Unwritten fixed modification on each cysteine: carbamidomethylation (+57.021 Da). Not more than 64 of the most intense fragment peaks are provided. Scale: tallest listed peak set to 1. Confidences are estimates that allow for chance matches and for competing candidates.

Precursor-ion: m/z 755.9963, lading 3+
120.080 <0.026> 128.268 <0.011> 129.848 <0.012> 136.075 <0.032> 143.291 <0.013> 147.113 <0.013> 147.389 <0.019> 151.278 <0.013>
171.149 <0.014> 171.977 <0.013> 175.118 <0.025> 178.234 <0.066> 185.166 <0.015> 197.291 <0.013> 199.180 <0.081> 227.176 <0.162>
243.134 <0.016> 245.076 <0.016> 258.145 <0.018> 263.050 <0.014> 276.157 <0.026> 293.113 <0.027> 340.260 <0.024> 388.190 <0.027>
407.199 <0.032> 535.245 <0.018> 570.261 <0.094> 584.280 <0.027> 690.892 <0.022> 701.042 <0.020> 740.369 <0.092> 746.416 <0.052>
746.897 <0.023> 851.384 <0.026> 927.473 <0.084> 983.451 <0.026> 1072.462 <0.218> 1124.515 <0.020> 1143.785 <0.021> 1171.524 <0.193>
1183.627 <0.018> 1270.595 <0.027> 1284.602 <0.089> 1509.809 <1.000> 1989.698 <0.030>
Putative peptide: EYLEFLDDEEDQGIYMEK
Conf.: fairly high
PTMs: none
Molecular formula: C100H144N20O38S
Precursor mass error: -0.0 ppm
Explained intensity: 16%
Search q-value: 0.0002
Order not shown by the fragments: E1-Y2, L3-E4, F5-E10, D11-Q12, G13-I14
Explained peaks:
- y1, 147.113
- y2, 276.157
- y3, 407.199
- y4, 570.261
- y6, 740.369
- y8, 983.451
- b2, 293.113
- b4, 535.245
- y2-18, 258.145
- y7-17, 851.384
- b3-18, 388.190
- immonium F, 120.080
- immonium Y, 136.075

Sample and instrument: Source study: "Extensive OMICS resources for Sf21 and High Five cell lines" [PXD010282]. Species listed for the study: Spodoptera frugiperda and Trichoplusia ni. Recorded for this sample: strain: High Five; material: cells; extract: tryptic peptides, high pH reversed-phase prefractionated; method: MaxQuant Andromeda peak list, HCD FTMS. Digestion of the proteins employed trypsin. Multiply charged fragments may be listed at their singly charged m/z, since the data were charge-deconvoluted.